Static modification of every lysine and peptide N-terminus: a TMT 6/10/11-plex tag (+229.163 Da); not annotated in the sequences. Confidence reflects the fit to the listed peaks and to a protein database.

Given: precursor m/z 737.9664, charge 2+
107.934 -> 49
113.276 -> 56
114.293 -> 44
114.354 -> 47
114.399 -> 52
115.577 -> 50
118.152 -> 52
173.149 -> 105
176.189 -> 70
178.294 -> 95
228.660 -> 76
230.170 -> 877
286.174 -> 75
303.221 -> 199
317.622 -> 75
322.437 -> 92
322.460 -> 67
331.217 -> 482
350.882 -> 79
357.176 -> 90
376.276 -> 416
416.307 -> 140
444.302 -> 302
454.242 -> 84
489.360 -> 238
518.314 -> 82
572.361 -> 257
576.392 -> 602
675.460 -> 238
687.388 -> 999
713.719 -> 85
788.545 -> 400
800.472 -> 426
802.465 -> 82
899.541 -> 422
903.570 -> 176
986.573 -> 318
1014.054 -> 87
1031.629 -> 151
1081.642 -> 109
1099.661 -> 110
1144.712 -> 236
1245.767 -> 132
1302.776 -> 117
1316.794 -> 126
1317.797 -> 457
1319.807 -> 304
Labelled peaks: 687.388 [b4], 230.170 [whole tag], 576.392 [y3], 331.217 [b1], 800.472 [b5], 899.541 [b6], 376.276 [y1], 788.545 [y5], 986.573 [b7], 444.302 [b2], 572.361 [b3], 675.460 [y4], 489.360 [y2], 1144.712 [y8], 303.221 [a1], 903.570 [y6], 1031.629 [y7], 416.307 [a2], 1099.661 [b8], 1081.642 [b8-H2O], 357.176 [internal IQD]
Likeliest peptide: TIQDLVSLK (0.99)
Elemental formula: C61[13C]8H121N13[15N]2O19 | Bond coverage: 8 of 8 | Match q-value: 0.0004 | From protein: Translocation protein SEC63 homolog (SEC63, A0A8C0MTX1) | Residues: 408-416 | Measured neutral mass: 1473.918 Da

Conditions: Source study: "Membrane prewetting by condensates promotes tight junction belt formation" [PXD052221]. Sample origin: Canis lupus familiaris. The sample: strain: MDCK-II. The peptides result from digestion with trypsin. Source instrument: Orbitrap Fusion Lumos.